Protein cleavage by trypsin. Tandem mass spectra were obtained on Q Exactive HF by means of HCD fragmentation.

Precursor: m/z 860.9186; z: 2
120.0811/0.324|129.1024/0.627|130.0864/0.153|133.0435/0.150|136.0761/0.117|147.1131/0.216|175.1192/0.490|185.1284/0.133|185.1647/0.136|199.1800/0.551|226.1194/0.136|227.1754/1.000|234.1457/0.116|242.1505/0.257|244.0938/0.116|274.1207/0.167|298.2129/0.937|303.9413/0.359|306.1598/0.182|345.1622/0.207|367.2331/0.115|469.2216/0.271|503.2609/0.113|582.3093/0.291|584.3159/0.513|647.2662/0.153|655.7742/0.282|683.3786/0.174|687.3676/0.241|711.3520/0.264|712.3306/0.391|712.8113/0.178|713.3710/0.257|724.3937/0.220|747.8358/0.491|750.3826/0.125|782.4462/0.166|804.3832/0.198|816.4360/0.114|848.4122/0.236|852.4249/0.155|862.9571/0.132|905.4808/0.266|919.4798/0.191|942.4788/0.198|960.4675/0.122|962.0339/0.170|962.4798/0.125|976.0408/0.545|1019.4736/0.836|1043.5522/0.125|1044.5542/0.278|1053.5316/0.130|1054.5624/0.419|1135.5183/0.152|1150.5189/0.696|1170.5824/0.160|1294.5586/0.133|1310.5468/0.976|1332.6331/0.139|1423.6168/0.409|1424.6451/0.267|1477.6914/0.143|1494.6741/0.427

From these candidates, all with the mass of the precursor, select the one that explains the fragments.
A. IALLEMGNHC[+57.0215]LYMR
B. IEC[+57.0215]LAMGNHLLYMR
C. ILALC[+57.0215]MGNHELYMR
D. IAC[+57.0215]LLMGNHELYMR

C

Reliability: 0.99
Matched peaks:
b2+ 227.18
y10+ 1310.55
b3+ 298.21
y8+ 1019.47
y9+ 1150.52
a2+ 199.18
y12++ 747.84
y1+ 175.12
y12+ 1494.67
y11+ 1423.62
y11++ 712.33
y4+ 582.31
y10++ 655.77
y3+ 469.22
y5+ 711.35
y6+ 848.41
int. ALC[+57.0215] 345.16
y13++ 804.38
y2+ 306.16
int. LC[+57.0215] 274.12
y10-NH3++ 647.27
immonium C(cam) 133.04
int. LA 185.13
immonium Y 136.08